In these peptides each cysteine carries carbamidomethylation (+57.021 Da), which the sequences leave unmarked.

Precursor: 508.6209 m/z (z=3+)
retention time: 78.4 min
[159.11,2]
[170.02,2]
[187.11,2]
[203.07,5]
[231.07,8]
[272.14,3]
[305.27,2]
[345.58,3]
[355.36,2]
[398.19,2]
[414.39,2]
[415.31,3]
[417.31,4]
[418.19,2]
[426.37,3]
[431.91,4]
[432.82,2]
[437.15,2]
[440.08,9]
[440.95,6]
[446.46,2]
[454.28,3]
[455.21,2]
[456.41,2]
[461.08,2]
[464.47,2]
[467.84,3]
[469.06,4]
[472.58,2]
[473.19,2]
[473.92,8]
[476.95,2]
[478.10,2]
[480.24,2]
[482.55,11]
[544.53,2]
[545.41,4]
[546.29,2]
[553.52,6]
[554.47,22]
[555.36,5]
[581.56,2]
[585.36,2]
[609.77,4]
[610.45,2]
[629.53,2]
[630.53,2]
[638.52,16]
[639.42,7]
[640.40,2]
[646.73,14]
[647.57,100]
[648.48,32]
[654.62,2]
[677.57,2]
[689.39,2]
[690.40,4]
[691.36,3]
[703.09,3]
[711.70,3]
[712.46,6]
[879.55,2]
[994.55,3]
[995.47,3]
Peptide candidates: {"TEWLDGK(+4.03)HVVFGK(+4.03)": 0.99}
Modified residues: a SILAC label on K7 and a SILAC label on K13
Monoisotopic mass: 1522.8384 Da
Precursor mass error: +1.6 ppm
Backbone bonds with an ion: 7 of 12
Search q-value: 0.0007
Precursor neutral mass: 1522.841 Da
Order not fixed by the main ion series: T1-E2, G6-K7, H8-V9, F11-K13
Annotated peaks: a2 = 203.07, b2 = 231.07, y3 = 355.36, b3 = 417.31, y8^2 = 440.08, y4 = 454.28, y10^2 = 554.47, y11-H2O^2 = 638.52, y11^2 = 647.57, y6 = 690.40, y8 = 879.55, y9 = 994.55

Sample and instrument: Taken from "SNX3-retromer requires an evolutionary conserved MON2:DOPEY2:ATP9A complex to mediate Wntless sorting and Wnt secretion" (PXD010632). Species of origin: Homo sapiens. Sample conditions: strain: RPE-1; material: cell lysate; extract: GFP nanotrap immunoprecipitation; silac channels: GFP (light), GFP-SNX3 (medium), GFP-SNX12 (heavy). Protease for the digest: trypsin. For these measurements the instrument was LTQ Orbitrap Velos and fragmentation was done by CID. Low-resolution MS/MS; allow 0.5 m/z on fragment masses.